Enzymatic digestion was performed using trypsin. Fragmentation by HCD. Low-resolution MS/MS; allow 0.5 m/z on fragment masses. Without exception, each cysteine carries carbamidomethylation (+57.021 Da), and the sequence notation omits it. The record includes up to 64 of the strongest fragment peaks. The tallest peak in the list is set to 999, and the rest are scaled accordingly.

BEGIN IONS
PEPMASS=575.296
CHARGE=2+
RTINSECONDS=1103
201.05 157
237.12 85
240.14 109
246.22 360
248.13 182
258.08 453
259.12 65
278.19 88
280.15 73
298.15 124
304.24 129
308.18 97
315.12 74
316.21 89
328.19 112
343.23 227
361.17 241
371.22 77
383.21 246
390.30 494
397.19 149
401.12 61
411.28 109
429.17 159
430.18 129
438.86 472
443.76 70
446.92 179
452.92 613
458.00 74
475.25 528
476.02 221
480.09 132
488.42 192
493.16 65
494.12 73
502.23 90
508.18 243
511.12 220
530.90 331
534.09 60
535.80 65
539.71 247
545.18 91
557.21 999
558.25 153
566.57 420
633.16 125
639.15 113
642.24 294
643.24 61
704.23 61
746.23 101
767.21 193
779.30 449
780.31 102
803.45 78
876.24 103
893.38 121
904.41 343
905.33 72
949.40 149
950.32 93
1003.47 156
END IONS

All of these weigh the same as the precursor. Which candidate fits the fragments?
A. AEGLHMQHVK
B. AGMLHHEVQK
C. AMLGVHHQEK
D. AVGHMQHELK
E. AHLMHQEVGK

Candidate A, AEGLHMQHVK. Matched b and y ions: 20 for A, 4 for B, 5 for C, 4 for D and 4 for E.

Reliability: 99%
Matched peaks:
ion	m/z
y2	246.22
y3	383.21
y4	511.12
y5	642.24
y6	779.30
y6++	390.30
y7++	446.92
y8	949.40
y8++	475.25
y9++	539.71
b2	201.05
b3	258.08
b4	371.22
b5	508.18
b6	639.15
b7	767.21
b8	904.41
b8++	452.92
b9	1003.47
b9++	502.23
b3-H2O	240.14
a4	343.23
p-H2O++	566.57
y5 M+1	643.24
y6 M+1	780.31
b8 M+1	905.33
y8 M+1	950.32